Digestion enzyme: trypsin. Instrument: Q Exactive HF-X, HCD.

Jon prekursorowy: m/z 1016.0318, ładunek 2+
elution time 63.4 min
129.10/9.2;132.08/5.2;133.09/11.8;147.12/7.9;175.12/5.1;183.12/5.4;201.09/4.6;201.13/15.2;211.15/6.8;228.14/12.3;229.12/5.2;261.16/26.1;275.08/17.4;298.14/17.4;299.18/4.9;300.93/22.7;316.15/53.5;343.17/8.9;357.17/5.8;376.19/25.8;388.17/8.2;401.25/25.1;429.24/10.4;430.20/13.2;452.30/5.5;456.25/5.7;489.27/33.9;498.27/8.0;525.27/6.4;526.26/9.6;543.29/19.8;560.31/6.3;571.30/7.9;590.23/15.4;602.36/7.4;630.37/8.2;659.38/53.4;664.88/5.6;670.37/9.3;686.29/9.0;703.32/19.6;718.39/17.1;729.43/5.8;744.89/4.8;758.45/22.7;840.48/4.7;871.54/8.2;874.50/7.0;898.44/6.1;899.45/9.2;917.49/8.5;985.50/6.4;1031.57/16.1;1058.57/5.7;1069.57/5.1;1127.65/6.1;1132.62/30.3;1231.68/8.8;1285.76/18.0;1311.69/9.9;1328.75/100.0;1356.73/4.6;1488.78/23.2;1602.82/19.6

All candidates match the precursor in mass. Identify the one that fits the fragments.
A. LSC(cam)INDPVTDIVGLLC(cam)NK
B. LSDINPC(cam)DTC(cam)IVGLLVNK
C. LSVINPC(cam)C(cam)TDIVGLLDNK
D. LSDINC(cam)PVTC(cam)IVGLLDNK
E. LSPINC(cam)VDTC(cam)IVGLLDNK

Answer: D

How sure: 0.99
Annotation: 1328.75: y12, 316.15: b3, 659.38: y6, 489.27: y4, 1132.62: y10, 261.16: y2, 376.19: y3, 401.25: a4, 1488.78: y13, 758.45: y7, 543.29: b5, 703.32: b6, 1602.82: y14, 298.14: b3-18, 275.08: internal-NC(cam), 1031.57: y9, 201.13: b2, 430.20: internal-SDIN, 228.14: internal-IN, 429.24: b4, 526.26: b5-17, 670.37: internal-PVTC(cam)IV, 129.10: y1-18, 899.45: b8, 686.29: b6-17, 343.17: internal-DIN, 1231.68: y11, 388.17: internal-INC(cam), 871.54: y8, 147.12: y1, 571.30: internal-PVTC(cam)I, 602.36: y5, 525.27: b5-18, 357.17: internal-C(cam)PV, 456.25: internal-LLDN, 664.88: y12^2, 183.12: b2-18, 229.12: internal-DI, 744.89: y13^2